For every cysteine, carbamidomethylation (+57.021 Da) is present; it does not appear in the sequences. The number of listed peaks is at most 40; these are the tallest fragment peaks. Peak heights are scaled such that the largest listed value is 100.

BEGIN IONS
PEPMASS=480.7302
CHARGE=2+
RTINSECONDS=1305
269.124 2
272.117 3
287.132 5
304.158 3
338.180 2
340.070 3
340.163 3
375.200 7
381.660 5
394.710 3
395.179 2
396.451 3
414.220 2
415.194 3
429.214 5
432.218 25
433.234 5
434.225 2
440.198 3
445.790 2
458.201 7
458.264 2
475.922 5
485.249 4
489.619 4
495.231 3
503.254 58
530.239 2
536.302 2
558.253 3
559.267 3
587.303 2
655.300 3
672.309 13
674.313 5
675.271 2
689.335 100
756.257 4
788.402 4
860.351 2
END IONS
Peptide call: DGVWAGAER, 99%
Calculated mass: 959.4461 Da
Matched intensity: 74%
Backbone bonds with an ion: 6 of 8
Residues the ladder does not order: D1-G2, E8-R9
Ions assigned:
  304.158 y(2)
  375.200 y(3)
  432.218 y(4)
  503.254 y(5)
  689.335 y(6)
  788.402 y(7)
  394.710 y(7)^2
  458.201 b(4)
  287.132 y(2)-NH3
  415.194 y(4)-NH3
  485.249 y(5)-H2O
  672.309 y(6)-NH3

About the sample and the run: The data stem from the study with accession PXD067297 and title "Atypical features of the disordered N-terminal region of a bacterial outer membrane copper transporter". The sample material stems from Caulobacter vibrioides NA1000. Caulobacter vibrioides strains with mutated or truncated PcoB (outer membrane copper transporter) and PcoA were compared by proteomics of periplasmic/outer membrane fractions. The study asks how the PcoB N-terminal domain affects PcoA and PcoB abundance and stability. The protein sample was treated with trypsin for digestion. Spectra were acquired on timsTOF Pro.